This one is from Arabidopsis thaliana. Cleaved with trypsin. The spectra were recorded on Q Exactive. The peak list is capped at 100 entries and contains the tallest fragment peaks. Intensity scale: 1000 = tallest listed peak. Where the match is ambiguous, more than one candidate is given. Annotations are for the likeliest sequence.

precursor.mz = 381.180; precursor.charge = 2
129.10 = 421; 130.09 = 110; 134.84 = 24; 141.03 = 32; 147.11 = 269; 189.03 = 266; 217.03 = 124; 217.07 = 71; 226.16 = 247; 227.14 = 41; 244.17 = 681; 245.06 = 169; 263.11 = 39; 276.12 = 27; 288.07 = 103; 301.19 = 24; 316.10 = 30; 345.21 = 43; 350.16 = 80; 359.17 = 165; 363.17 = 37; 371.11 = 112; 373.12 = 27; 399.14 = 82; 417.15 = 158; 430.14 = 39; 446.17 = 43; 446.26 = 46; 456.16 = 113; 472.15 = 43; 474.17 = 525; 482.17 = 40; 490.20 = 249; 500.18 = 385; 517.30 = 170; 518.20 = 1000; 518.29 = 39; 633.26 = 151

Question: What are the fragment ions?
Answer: 147.11 -> y1 +K | 244.17 -> y2 +P | 345.21 -> y3 +T | 446.26 -> y4 +T | 517.30 -> y5 +A | 245.06 -> b2 +M[Oxidation]D[Dehydrated] | 316.10 -> b3 +A | 417.15 -> b4 +T | 518.20 -> b5 +T | 129.10 -> y1-H2O | 130.09 -> y1-NH3 | 226.16 -> y2-H2O | 227.14 -> y2-NH3 | 399.14 -> b4-H2O | 500.18 -> b5-H2O | 217.07 -> a2 | 490.20 -> a5

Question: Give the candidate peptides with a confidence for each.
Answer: M[Oxidation]D[Dehydrated]ATTPK
ID confidence: 90%